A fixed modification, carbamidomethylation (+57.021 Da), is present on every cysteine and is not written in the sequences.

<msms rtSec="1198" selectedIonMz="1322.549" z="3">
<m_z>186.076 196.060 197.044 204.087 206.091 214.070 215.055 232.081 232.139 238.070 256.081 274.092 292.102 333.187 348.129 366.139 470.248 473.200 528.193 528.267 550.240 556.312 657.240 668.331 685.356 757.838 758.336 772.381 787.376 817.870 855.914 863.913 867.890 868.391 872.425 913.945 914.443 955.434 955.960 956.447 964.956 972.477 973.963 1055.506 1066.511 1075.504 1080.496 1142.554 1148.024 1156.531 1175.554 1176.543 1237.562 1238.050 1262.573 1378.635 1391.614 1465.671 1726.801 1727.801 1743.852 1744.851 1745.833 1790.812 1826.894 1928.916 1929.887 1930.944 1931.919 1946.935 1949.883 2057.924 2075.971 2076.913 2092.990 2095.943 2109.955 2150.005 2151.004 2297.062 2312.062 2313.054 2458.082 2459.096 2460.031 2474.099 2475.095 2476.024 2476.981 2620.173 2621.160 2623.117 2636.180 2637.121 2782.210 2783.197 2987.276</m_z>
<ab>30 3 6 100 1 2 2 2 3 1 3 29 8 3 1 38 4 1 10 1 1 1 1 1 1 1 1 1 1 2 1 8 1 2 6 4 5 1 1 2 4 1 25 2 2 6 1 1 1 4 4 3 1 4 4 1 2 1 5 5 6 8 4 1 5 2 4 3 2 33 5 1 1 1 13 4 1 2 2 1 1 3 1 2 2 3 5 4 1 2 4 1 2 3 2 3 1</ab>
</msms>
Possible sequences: {"VLTNQESPYQN[Glycan:HexNAc4Hex6Fuc1NeuAc1]HTGR": "90%"}
Modifications: an N-glycan of composition HexNAc4Hex6Fuc1NeuAc1 on N11
Formula: C158H253N29O88
Calculated mass: 3964.6214 Da
Matched intensity: 70%
Bonds covered: 6 of 14
Order taken from the database: V1-Q5, P8-N11, G14-R15
What each peak is:
m/z 186.076: oxonium HexNAc-H2O
m/z 204.087: oxonium HexNAc
m/z 232.139: y2
m/z 274.092: oxonium NeuAc-H2O
m/z 292.102: oxonium NeuAc
m/z 333.187: y3
m/z 366.139: oxonium HexHexNAc
m/z 470.248: y4
m/z 473.200: int. TNQE
m/z 528.193: oxonium Hex2HexNAc
m/z 556.312: b5
m/z 657.240: oxonium HexHexNAcNeuAc
m/z 668.331: b6-NH3
m/z 685.356: b6
m/z 757.838: y13-NH3++
m/z 758.336: y13-NH3++ 13C
m/z 772.381: b7
m/z 872.425: Y0++
m/z 955.434: y8-NH3
m/z 972.477: y8
m/z 973.963: Y1++
m/z 1075.504: Y2++
m/z 1142.554: b10-H2O
m/z 1156.531: Y3++
m/z 1237.562: Y4++
m/z 1743.852: Y0
m/z 1744.851: Y0 13C
m/z 1946.935: Y1
m/z 2092.990: Y1+Fuc
m/z 2150.005: Y2
m/z 2151.004: Y2 13C
m/z 2312.062: Y3
m/z 2313.054: Y3 13C
m/z 2474.099: Y4
m/z 2475.095: Y4 13C
m/z 2636.180: Y5

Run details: Protease for the digest: trypsin. Fragmentation was carried out by HCD, with Q Exactive as the instrument.